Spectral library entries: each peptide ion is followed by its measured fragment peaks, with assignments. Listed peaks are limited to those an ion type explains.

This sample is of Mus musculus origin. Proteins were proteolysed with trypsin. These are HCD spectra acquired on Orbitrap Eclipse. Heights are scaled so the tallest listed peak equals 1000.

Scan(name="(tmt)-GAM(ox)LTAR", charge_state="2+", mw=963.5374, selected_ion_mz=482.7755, msms=[(112.087,96,"R-NH3 immonium"),(158.092,346,"y1-NH3"),(175.119,911,"y1"),(229.129,167,"y2-NH3"),(230.170,840,"whole tag"),(246.156,309,"y2"),(287.191,157,"b1"),(330.177,160,"y3-NH3"),(330.234,254,"a2"),(358.228,439,"b2"),(441.265,656,"b3-CH4SO"),(450.776,1000,"prec-CH4SO++"),(460.287,119,"y4"),(505.264,171,"b3"),(554.349,464,"b4-CH4SO"),(655.397,269,"b5-CH4SO")])
Confidence: 0.98

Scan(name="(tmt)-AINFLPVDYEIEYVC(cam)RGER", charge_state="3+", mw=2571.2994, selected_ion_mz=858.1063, msms=[(120.081,357,"F immonium"),(136.076,319,"Y immonium"),(169.133,178,"internal-PV-CO"),(175.119,394,"y1"),(197.128,98,"internal-PV"),(228.134,162,"internal-IN"),(230.170,709,"whole tag"),(273.212,294,"a1"),(293.113,134,"internal-YE"),(301.207,554,"b1"),(312.155,449,"internal-PVD"),(361.183,135,"y3"),(375.203,125,"internal-INF"),(386.297,110,"a2"),(414.292,289,"b2"),(470.227,119,"y7++"),(528.335,1000,"b3"),(604.262,109,"internal-PVDYE"),(647.408,376,"a4"),(660.289,116,"y5-NH3"),(675.403,925,"b4"),(737.344,288,"y11++"),(760.493,121,"a5"),(788.487,605,"b5"),(892.918,112,"y14++"),(893.419,170,"y14++ isotope"),(922.421,140,"y7-NH3"),(1051.464,153,"y8-NH3"),(1099.635,142,"b8"),(1164.548,112,"y9-NH3")])
Confidence: 0.99

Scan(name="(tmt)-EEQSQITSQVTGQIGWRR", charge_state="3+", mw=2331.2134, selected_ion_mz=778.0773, msms=[(175.119,390,"y1"),(216.098,208,"internal-QS"),(230.170,392,"whole tag"),(287.135,88,"internal-TGQ"),(331.218,153,"y2"),(359.213,231,"b1"),(460.260,116,"a2"),(488.255,410,"b2"),(557.294,179,"y4-NH3"),(588.319,108,"a3"),(616.314,613,"b3"),(670.378,105,"y5-NH3"),(675.351,129,"a4"),(685.335,235,"b4-H2O"),(703.346,451,"b4"),(803.409,272,"a5"),(813.394,157,"b5-H2O"),(831.404,1000,"b5"),(855.458,198,"y7-NH3"),(916.496,137,"a6"),(944.488,264,"b6"),(956.506,333,"y8-NH3"),(973.532,106,"y8"),(1045.537,101,"b7"),(1055.574,168,"y9-NH3"),(1114.561,78,"b8-H2O"),(1270.664,155,"y11-NH3"),(1371.712,170,"y12-NH3")])
Confidence: 0.99

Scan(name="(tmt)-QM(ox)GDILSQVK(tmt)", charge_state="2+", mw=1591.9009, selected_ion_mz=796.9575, msms=[(230.170,1000,"whole tag"),(330.234,161,"a1"),(358.229,161,"b1"),(376.275,319,"y1"),(475.344,73,"y2"),(613.313,204,"b4-CH4SO"),(677.311,30,"b4"),(690.434,64,"y4"),(726.398,48,"b5-CH4SO"),(839.481,32,"b6-CH4SO")])
Confidence: 0.99

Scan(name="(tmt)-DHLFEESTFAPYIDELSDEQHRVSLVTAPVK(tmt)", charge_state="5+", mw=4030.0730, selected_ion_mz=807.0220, msms=[(120.081,486,"F immonium"),(136.076,123,"Y immonium"),(230.170,326,"whole tag"),(233.128,394,"internal-PY-CO"),(241.631,94,"b2++"),(261.123,325,"internal-PY"),(286.702,185,"y3++"),(298.173,209,"b3++"),(345.197,199,"b1"),(371.708,155,"b4++"),(376.275,765,"y1"),(436.229,379,"b5++"),(454.261,124,"a2"),(475.344,302,"y2"),(482.256,872,"b2"),(489.234,185,"internal-PYID"),(500.750,432,"b6++"),(535.261,208,"b7-H2O++"),(544.266,99,"b7++"),(567.345,120,"a3"),(572.396,1000,"y3"),(585.784,271,"b8-H2O++"),(595.339,569,"b3"),(643.433,172,"y4"),(742.408,232,"b4"),(744.481,225,"y5"),(847.000,107,"y13++"),(871.450,149,"b5"),(948.029,152,"y15++"),(1000.492,150,"b6"),(1126.605,116,"y18++"),(1127.107,226,"y18++ isotope")])
Confidence: 0.99